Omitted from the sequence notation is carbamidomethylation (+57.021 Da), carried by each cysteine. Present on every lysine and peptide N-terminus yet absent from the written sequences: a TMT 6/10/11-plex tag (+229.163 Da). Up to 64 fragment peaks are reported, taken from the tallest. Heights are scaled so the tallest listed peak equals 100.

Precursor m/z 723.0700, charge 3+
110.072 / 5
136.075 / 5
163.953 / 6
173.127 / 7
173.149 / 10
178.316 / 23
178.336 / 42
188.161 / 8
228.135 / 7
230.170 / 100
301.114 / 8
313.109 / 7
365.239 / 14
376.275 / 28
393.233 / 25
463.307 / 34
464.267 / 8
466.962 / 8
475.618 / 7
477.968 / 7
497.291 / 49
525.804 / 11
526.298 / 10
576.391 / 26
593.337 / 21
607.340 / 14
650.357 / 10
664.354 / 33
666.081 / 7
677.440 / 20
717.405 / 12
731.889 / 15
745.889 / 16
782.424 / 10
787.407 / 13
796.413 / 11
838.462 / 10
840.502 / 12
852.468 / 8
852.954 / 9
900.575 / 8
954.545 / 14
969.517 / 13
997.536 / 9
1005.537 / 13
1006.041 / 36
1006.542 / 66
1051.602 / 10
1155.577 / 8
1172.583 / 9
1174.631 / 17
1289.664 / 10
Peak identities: 230.17 tag ion, 497.29 b5++, 463.31 y2, 664.35 b8++, 376.28 y1, 576.39 y3, 393.23 b1, 677.44 y4, 1174.63 y8, 745.89 b9++, 954.55 y6, 607.34 b7++, 365.24 a1, 787.41 b10-H2O++, 840.50 y5, 717.41 precursor-NH3+++, 796.41 b10++, 525.80 b6++, 1289.66 y9, 852.95 b11++, 464.27 b2, 852.47 y11++, 136.08 imm. Y
Suggested sequence: YAGKDGYNYTLSK
Confidence: 99%
Mods: only the fixed ones | Theoretical neutral mass: 2166.1930 Da | Precursor error: -2.2 ppm | Source protein: Protein S100-A11 (S100A11, P31949) | Residues: 24-36 | Stretches of unproven order: G3-K4

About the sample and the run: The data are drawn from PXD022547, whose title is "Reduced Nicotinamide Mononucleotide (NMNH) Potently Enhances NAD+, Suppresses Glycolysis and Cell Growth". The sample material stems from Homo sapiens. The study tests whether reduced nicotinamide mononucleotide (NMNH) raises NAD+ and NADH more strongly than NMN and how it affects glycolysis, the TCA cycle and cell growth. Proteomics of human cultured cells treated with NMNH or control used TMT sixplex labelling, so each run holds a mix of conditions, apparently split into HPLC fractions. The peptides result from digestion with trypsin. Instrument: Orbitrap Fusion Lumos; fragmentation: HCD.